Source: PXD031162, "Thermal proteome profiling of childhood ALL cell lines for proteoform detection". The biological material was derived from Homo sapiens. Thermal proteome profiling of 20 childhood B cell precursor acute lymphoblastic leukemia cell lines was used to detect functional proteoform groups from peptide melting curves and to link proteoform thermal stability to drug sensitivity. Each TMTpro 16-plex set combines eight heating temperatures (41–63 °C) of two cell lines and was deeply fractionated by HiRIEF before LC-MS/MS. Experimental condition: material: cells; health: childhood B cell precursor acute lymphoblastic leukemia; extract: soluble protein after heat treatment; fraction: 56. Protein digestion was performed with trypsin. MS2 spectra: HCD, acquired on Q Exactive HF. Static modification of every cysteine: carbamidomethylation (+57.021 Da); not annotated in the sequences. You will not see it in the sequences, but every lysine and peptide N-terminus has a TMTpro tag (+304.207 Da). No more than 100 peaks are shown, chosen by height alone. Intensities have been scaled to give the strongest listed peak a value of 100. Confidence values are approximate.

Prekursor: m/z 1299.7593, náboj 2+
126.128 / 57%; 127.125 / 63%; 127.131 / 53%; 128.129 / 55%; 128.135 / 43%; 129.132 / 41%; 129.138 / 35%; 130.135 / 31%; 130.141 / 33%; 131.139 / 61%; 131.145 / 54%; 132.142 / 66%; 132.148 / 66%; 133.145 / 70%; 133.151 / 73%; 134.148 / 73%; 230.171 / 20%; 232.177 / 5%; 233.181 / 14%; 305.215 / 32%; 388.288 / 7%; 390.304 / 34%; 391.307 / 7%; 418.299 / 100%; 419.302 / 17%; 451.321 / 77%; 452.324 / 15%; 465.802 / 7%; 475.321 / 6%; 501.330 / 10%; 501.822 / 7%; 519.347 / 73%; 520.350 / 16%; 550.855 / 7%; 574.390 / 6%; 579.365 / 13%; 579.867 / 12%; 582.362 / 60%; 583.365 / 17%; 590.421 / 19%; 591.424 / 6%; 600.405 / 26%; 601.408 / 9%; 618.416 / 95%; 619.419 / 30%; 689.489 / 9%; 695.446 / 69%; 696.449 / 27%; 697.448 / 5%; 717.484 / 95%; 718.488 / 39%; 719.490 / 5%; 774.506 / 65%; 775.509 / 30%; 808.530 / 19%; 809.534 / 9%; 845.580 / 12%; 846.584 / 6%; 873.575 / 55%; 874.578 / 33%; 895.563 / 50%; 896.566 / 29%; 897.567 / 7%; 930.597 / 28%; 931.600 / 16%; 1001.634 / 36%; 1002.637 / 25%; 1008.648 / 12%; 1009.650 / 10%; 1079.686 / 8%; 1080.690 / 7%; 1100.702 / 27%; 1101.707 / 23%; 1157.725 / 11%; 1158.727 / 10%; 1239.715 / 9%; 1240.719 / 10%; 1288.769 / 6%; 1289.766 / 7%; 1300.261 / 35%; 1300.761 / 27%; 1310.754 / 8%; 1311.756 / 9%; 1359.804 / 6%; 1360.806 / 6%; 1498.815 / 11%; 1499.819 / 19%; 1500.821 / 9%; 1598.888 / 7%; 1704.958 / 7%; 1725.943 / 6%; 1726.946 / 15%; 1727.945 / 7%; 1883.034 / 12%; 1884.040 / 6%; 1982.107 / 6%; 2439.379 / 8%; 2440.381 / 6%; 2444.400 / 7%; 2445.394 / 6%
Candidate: ITVVGVGAVGMACAISILMK
Confidence in the match: firm
Modifications: only the fixed ones | Precursor error: +2.8 ppm | Matched intensity: 90% | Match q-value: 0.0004
Identified fragments:
ion	m/z
reporter ion	126.13
reporter ion	127.13
reporter ion	127.13
reporter ion	128.13
reporter ion	128.14
reporter ion	129.13
reporter ion	129.14
reporter ion	130.14
reporter ion	130.14
reporter ion	131.14
reporter ion	131.15
reporter ion	132.14
reporter ion	132.15
reporter ion	133.15
reporter ion	133.15
reporter ion	134.15
tag ion	305.22
a1	390.30
a1 isotope	391.31
b1	418.30
b1 isotope	419.30
y1	451.32
y1 isotope	452.32
b2	519.35
b2 isotope	520.35
y2	582.36
y2 isotope	583.37
a3	590.42
a3 isotope	591.42
b3-H2O	600.41
b3-H2O isotope	601.41
b3	618.42
b3 isotope	619.42
a4	689.49
y3	695.45
y3 isotope	696.45
y3 2nd isotope	697.45
b4	717.48
b4 isotope	718.49
b4 2nd isotope	719.49
b5	774.51
b5 isotope	775.51
y4	808.53
y4 isotope	809.53
a6	845.58
a6 isotope	846.58
b6	873.58
b6 isotope	874.58
y5	895.56
y5 isotope	896.57
y5 2nd isotope	897.57
b7	930.60
b7 isotope	931.60
b8	1001.63
b8 isotope	1002.64
y6	1008.65
y6 isotope	1009.65
y7	1079.69
y7 isotope	1080.69
b9	1100.70
b9 isotope	1101.71
b10	1157.73
b10 isotope	1158.73
y8	1239.72
y8 isotope	1240.72
b11	1288.77
b11 isotope	1289.77
y9	1310.75
y9 isotope	1311.76
b12	1359.80
b12 isotope	1360.81
y11	1498.82
y11 isotope	1499.82
y11 2nd isotope	1500.82
y14	1725.94